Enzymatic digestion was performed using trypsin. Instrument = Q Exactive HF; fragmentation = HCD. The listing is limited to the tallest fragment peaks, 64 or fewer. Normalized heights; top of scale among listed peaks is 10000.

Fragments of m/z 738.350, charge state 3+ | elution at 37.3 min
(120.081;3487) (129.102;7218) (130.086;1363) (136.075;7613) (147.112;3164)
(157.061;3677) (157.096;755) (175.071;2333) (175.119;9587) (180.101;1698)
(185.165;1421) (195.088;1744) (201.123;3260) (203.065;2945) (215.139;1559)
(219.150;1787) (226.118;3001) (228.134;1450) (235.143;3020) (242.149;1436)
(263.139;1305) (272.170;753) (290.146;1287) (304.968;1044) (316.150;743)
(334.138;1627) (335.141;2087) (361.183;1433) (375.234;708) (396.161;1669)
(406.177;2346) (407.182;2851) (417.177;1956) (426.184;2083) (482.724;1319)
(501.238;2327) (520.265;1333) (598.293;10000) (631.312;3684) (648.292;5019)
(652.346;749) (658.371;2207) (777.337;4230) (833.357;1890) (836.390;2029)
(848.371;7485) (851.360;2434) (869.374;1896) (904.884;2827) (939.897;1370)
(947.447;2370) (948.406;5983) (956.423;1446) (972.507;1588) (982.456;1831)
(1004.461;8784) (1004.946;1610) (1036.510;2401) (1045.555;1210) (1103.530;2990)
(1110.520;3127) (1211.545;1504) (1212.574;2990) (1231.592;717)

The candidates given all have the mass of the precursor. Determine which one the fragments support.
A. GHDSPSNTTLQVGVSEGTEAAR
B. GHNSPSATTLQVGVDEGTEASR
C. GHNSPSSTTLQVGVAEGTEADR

The answer is C.

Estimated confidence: very strong
Annotation:
m/z 175.12: y1+
m/z 1004.46: y10+
m/z 848.37: y8+
m/z 648.29: y6+
m/z 777.34: y7+
m/z 1110.52: b11+
m/z 1103.53: y11+
m/z 851.36: b9-H2O+
m/z 947.45: y9+
m/z 426.18: b9-H2O++
m/z 869.37: b9+
m/z 982.46: b10+
m/z 195.09: b2+
m/z 396.16: b4+
m/z 228.13: internal-GVA
m/z 361.18: y3+
m/z 482.72: b10-H2O++
m/z 290.15: y2+
m/z 1231.59: y12+